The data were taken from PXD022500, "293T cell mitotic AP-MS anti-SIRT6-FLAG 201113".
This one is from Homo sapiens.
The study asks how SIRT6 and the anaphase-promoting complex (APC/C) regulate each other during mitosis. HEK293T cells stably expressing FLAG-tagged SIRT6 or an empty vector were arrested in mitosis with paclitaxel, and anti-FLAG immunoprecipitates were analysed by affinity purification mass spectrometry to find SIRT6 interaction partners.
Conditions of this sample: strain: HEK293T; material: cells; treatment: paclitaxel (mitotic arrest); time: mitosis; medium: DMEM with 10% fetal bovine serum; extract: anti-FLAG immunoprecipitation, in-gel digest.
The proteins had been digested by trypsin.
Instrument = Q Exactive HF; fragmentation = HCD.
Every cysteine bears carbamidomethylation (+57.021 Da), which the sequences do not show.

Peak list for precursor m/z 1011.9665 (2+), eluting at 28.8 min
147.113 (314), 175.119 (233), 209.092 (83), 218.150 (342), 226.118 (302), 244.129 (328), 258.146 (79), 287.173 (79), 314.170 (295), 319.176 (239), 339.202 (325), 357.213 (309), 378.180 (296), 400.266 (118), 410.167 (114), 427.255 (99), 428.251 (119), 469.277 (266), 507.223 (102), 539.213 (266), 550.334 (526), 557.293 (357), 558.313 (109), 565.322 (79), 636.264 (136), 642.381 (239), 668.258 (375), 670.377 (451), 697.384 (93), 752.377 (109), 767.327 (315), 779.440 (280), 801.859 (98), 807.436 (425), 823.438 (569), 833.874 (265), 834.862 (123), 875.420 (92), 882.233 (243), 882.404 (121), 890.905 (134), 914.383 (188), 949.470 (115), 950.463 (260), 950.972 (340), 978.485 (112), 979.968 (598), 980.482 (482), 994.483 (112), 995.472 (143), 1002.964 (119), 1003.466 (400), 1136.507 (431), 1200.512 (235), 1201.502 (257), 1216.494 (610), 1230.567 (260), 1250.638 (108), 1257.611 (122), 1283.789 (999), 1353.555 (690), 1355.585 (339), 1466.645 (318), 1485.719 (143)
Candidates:
1) DKLAELHGNM[Dioxidation]FVEECAK - likely
Observed mass: 2021.918 Da
Assigned peaks: 147.11 (y1), 218.15 (y2), 226.12 (b2-H2O), 244.13 (b2), 314.17 (internal-LAE), 339.20 (b3-H2O), 357.21 (b3), 378.18 (y3), 427.26 (internal-LAEL), 428.25 (b4), 507.22 (y4), 539.21 (internal-M[Dioxidation]FVE), 557.29 (b5), 636.26 (y5), 642.38 (a6), 670.38 (b6), 779.44 (a7), 807.44 (b7), 882.40 (y7), 1002.96 (precursor-H2O^2+), 1216.49 (y10), 1353.56 (y11), 1466.65 (y12)